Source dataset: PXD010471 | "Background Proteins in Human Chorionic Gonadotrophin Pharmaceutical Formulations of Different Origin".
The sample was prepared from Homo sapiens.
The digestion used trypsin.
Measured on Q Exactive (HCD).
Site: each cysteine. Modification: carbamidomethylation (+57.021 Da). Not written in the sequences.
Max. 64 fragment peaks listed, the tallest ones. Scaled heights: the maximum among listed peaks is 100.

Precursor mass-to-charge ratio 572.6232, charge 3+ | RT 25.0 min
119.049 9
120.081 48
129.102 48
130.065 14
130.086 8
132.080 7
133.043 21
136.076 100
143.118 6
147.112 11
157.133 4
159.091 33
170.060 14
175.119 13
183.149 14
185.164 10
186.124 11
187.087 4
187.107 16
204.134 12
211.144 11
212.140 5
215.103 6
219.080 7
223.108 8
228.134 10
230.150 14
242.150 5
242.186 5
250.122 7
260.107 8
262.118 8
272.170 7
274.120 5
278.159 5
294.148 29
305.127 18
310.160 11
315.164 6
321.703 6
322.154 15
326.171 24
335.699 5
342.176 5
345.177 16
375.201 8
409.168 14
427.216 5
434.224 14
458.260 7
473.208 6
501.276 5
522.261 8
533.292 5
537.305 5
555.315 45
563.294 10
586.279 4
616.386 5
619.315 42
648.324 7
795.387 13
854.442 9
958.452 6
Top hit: IKINFACSYPLDM[+15.9949]K, 99%
Formula: C77H122N18O22S2 | Calculated monoisotopic mass: 1714.8423 Da | Bond coverage: 7 of 13 | Source protein: Uromodulin (UMOD, P07911) | Protein positions: 419-432 | Taxon: Homo sapiens | Peptide ends: one end was not made by the enzyme | Order not fixed by the main ion series: I1-K2, I3-F5, A6-Y9
Labelled peaks:
120.081 → immonium F
129.102 → y_1-H2O
130.086 → y_1-NH3
133.043 → immonium C(cam)
136.076 → immonium Y
147.112 → y_1
230.150 → y_2-CH4SO
242.186 → b_2
278.159 → y_5-CH4SO^2+
294.148 → y_2
310.160 → y_5^2+
326.171 → int PLD
335.699 → b_6-NH3^2+
345.177 → y_3-CH4SO
375.201 → int INF
409.168 → y_3
458.260 → y_4-CH4SO
473.208 → int PLDM[+15.9949]
522.261 → y_4
555.315 → y_5-CH4SO
616.386 → b_5
619.315 → y_5